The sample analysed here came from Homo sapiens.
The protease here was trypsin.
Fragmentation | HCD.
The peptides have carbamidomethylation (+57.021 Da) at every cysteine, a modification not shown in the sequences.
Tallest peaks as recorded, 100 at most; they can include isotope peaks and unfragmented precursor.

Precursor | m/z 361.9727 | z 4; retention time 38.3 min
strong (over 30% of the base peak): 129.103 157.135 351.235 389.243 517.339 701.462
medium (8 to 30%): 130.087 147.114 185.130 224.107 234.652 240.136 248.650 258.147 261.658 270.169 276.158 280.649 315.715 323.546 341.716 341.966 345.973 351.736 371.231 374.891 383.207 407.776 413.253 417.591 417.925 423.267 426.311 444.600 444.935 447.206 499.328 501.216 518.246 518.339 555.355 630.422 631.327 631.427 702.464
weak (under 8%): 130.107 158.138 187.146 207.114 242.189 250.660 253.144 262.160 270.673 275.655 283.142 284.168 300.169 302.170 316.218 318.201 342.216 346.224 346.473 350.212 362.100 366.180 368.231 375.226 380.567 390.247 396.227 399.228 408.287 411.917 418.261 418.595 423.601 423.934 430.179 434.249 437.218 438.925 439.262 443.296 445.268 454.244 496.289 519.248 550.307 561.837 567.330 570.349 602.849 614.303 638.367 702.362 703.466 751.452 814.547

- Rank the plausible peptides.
  IKGNM(ox)ALAIKLEK (confidence 0.99)

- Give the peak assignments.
  y1 at 147.11; y2 at 276.16; y3 at 389.24; y4 at 517.34; y5 at 630.42; y5^2 at 315.72; y6 at 701.46; y6^2 at 351.24; y7 at 814.55; y7^2 at 407.78; y8^2 at 443.30; y12^3 at 444.60; b2 at 242.19; b4 at 413.25; b5^2 at 280.65; b6 at 631.33; y1-H2O at 129.10; y1-NH3 at 130.09; y2-H2O at 258.15; y3-H2O at 371.23; y4-H2O at 499.33; y4-NH3^2 at 250.66; b4-NH3 at 396.23; b5-CH4SO at 496.29; b6-CH4SO at 567.33; b6-NH3 at 614.30; b8-CH4SO at 751.45; b8-H2O^2 at 399.23; precursor-CH4SO^4 at 345.97; internal-KGN at 300.17; internal-LAIK at 426.31; internal-KGNM(ox) at 447.21; y1-H2O 13C at 130.11; y5^2 13C at 316.22; precursor-CH4SO^4 13C at 346.22; precursor-CH4SO^4 13C2 at 346.47; y6^2 13C at 351.74; y3 13C at 390.25; y12^3 13C at 444.94; y12^3 13C2 at 445.27; y4 13C at 518.34; y5 13C at 631.43; y6 13C at 702.46; y6 13C2 at 703.47

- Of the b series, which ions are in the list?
  b2, b4, b5 and b6.

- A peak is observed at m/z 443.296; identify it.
  Peak m/z 443.296 -> y8^2: the last 8 residues (ALAIKLEK), charge 2+.

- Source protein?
  Hydroxysteroid dehydrogenase-like protein 2 (HSDL2, Q6YN16), residues 397 to 409.

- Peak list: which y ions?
  y1, y2, y3, y4, y5, y6, y7, y8 and y12.